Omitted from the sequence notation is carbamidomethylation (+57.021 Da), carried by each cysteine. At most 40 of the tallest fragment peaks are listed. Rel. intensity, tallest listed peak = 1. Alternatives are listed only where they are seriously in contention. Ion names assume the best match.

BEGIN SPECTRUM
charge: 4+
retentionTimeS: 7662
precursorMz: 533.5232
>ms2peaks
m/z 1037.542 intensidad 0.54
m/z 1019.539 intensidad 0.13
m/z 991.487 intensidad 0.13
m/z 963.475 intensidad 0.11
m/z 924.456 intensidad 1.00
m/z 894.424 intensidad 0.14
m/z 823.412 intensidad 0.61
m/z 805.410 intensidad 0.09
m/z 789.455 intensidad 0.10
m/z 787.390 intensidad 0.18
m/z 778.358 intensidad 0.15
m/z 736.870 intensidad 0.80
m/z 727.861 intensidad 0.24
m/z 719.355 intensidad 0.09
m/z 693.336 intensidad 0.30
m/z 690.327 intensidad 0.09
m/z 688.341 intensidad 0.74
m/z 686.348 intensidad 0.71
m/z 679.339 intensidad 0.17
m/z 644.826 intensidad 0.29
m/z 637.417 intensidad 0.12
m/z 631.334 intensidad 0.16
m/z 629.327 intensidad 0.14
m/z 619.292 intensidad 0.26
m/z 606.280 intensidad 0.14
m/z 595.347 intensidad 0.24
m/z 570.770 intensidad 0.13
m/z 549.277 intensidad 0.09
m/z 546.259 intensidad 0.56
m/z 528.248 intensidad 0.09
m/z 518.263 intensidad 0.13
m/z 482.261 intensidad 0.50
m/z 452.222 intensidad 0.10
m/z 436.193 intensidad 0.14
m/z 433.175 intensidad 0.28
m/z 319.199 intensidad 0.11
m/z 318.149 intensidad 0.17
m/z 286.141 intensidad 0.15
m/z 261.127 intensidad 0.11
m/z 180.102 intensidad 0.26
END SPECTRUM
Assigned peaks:
  261.13 b2
  286.14 int. GLD
  318.15 b3
  319.20 y3
  433.18 int. M(+15.99)GLD
  436.19 int. PSGGH
  482.26 y4
  518.26 a5
  528.25 b5-H2O
  546.26 b5
  549.28 int. PSGGHL
  595.35 b6-CH4SO
  629.33 y5
  644.83 y12++
  679.34 y13-H2O++
  686.35 y6
  688.34 y13++
  727.86 y14-H2O++
  736.87 y14++
  823.41 y7
  924.46 y8
  1019.54 y9-H2O
  1037.54 y9
Top hit: IM(+15.99)GLDLPSGGHLTHGFYTAK
Match confidence: firm
Calculated mass: 2130.0568 Da | Precursor error: +3.2 ppm | Intensity explained: 76%

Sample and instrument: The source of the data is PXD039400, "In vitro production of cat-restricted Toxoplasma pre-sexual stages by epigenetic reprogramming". The study covers Homo sapiens and Toxoplasma gondii RH. Enzymatic digestion was performed using trypsin. Run on Q Exactive HF.